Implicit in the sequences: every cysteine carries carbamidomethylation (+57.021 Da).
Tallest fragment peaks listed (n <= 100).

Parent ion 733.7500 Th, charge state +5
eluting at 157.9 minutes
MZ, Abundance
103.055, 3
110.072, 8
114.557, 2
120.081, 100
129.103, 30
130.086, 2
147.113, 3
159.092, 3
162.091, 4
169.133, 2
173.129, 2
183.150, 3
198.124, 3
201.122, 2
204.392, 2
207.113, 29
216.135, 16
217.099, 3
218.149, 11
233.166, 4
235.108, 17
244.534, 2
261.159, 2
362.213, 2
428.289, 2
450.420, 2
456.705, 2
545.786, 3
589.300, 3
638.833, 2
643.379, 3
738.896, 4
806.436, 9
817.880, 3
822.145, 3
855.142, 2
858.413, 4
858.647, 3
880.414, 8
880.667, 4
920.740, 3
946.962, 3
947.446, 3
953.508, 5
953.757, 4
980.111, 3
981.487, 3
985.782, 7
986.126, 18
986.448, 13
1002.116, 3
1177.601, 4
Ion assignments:
imm F: 120.081
y1-18: 129.103
a2: 207.113
b2: 235.108
internal-SK: 216.135
y2: 218.149
y7: 806.436
imm H: 110.072
y26^3+: 985.782
y8: 953.508
y10: 1177.601
y13^2+: 738.896
internal-FL-28: 233.166
b25^3+: 953.757
y9^2+: 545.786
y6: 643.379
y10^2+: 589.300
y1: 147.113
y17^2+: 946.962
b2-18: 217.099
internal-SK-18: 198.124
internal-FL: 261.159
y11^2+: 638.833
y4: 428.289
y2-17: 201.122
y1-17: 130.086
Rank 1: FSFLSKPVDENHQQDGDEDSLVSHFYTNPIAK
Assignment confidence: high, 90%
Explained intensity: 73%
Organism: Homo sapiens
Order not shown by the fragments: F1-S2, F3-K6, P7-D15, G16-D19, S20-L21, T27-N28, P29-I30

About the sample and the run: The sample was prepared from Homo sapiens. Conditions of this sample: material: peripheral blood mononuclear cells; treatment: inflammatory stimulation plus dexamethasone; extract: nuclear proteins; method: Q Exactive LC-MS/MS. Peptides were generated by digestion with trypsin. Note that fragmentation was by HCD.